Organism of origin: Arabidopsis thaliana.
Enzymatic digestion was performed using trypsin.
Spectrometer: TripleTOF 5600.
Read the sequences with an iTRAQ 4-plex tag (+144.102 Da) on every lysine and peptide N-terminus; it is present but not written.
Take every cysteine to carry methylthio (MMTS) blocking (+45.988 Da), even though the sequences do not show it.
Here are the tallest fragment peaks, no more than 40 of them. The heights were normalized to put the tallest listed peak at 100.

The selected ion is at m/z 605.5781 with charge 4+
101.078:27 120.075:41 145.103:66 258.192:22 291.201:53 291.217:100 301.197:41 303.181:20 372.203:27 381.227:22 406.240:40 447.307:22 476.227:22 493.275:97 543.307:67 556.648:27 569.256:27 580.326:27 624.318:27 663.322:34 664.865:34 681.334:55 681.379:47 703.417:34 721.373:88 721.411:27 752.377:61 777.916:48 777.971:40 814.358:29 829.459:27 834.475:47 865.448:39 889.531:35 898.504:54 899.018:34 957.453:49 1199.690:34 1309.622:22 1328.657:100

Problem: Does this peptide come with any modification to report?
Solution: No, none to report.

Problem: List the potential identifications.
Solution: LNPDDDKQNILLAGMSDK, 99%

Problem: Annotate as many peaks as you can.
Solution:
258.192: b(1)+
291.217: y(1)+
406.240: y(2)+
493.275: y(3)+
624.318: y(4)+
663.322: y(5)-H2O+
681.334: y(5)+
721.373: b(10)++
752.377: y(6)+
777.916: b(11)++
814.358: b(6)+
834.475: b(12)++
865.448: y(7)+
898.504: b(14)++
1328.657: b(9)+